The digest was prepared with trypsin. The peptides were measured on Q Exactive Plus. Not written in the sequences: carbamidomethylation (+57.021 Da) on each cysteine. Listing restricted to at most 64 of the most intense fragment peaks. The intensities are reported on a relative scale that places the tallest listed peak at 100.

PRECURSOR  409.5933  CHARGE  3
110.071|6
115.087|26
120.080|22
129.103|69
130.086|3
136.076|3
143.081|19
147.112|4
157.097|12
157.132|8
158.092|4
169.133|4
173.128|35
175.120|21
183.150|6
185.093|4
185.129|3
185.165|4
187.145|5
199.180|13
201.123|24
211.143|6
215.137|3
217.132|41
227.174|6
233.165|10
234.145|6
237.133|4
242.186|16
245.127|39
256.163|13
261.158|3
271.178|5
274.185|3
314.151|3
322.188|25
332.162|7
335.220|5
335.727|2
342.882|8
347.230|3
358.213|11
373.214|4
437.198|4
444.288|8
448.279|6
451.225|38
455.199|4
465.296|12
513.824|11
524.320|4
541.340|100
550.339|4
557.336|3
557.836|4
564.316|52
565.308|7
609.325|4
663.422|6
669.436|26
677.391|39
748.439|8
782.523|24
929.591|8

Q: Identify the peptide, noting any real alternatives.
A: ISPFLKPGIVR
Confidence: firm

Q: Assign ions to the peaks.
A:
  120.080 immonium F
  158.092 y1-NH3+
  173.128 a2+
  175.120 y1+
  201.123 b2+
  271.178 y5++
  274.185 y2+
  335.220 y6++
  342.882 y9+++
  358.213 int. PFL
  444.288 y4+
  465.296 y8++
  513.824 y9++
  524.320 y5-NH3+
  541.340 y5+
  557.336 y10++
  557.836 y10++ isotope
  669.436 y6+
  782.523 y7+
  929.591 y8+